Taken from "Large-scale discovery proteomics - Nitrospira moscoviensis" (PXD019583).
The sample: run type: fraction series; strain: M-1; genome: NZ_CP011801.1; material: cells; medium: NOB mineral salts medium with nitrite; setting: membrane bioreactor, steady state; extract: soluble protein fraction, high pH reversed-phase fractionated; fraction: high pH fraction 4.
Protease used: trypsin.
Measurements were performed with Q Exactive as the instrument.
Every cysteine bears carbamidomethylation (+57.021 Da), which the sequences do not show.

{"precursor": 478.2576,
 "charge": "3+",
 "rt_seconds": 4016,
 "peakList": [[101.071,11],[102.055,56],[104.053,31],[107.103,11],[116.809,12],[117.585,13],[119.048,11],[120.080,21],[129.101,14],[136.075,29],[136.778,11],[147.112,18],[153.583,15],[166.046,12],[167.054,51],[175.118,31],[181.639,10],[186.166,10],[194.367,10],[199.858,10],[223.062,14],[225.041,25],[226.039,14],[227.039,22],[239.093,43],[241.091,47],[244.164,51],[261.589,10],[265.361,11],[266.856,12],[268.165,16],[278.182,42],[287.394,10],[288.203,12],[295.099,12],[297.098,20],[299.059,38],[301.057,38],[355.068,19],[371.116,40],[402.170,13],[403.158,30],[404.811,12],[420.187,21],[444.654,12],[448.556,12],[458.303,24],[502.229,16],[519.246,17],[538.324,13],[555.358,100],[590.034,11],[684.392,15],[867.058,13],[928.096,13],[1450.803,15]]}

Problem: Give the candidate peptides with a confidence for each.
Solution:
1) QYQVMVEPGLLR (0.99)

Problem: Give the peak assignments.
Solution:
y1: 175.118
y2: 288.203
y4: 458.303
y5: 555.358
y5^2+: 278.182
y6: 684.392
b3: 420.187
b4: 519.246
y5-17: 538.324
b3-18: 402.170
b3-17: 403.158
b4-17: 502.229
a1: 101.071
int PGL: 268.165
imm E: 102.055
imm M: 104.053
imm Y: 136.075

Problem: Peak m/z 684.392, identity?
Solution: The ion observed at m/z 684.392 is y6. It represents the last 6 residues (EPGLLR), charge 1+.